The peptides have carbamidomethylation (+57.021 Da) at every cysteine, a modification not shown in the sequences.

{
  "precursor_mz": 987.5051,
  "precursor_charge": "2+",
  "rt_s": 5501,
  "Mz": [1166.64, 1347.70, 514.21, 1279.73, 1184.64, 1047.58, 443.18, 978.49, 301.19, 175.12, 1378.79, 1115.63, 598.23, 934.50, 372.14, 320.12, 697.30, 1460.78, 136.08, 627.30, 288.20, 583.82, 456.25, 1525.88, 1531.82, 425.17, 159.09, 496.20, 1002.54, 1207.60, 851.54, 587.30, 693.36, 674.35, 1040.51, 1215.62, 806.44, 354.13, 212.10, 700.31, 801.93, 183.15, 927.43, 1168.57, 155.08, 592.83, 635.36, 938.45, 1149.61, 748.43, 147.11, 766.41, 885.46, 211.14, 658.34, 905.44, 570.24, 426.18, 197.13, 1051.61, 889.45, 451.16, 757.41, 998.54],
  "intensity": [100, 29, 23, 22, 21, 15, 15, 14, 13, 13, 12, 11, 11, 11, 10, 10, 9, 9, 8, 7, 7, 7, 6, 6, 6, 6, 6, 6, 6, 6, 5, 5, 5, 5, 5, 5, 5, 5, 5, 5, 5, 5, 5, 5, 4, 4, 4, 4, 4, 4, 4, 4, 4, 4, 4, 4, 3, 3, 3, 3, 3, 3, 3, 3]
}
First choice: (ac)-EAEAAIYHLQLFEELR - 85%
Modified residues: acetylation on the N-terminus
Precursor mass error: +3.1 ppm
Bond coverage: 11 of 15
Species: Mus musculus
Observed mass: 1972.996 Da
Order taken from the database: E1-E3, F12-E14
Labelled peaks:
Y immonium 136.08
y1 175.12
y2 288.20
b3-H2O 354.13
b3 372.14
b4-H2O 425.17
b4 443.18
b5-H2O 496.20
b5 514.21
y9-H2O++ 583.82
y9++ 592.83
b6 627.30
y10++ 674.35
y5 693.36
y12-H2O++ 757.41
y12++ 766.41
y13++ 801.93
y6 806.44
b8 927.43
y7 934.50
prec-H2O++ 978.49
b9 1040.51
y8 1047.58
y9-H2O 1166.64
b10 1168.57
y9 1184.64
y10 1347.70
y11 1460.78
y12 1531.82

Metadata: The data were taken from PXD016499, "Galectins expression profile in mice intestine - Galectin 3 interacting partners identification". The sample was taken from Mus musculus. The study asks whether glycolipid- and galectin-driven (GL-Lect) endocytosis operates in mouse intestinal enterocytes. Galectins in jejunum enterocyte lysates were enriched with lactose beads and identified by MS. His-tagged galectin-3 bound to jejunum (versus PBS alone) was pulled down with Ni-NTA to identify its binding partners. Sample details: strain: C57BL/6; material: jejunum enterocytes. Proteolytic enzyme: trypsin. The technique used to fragment the peptides was HCD.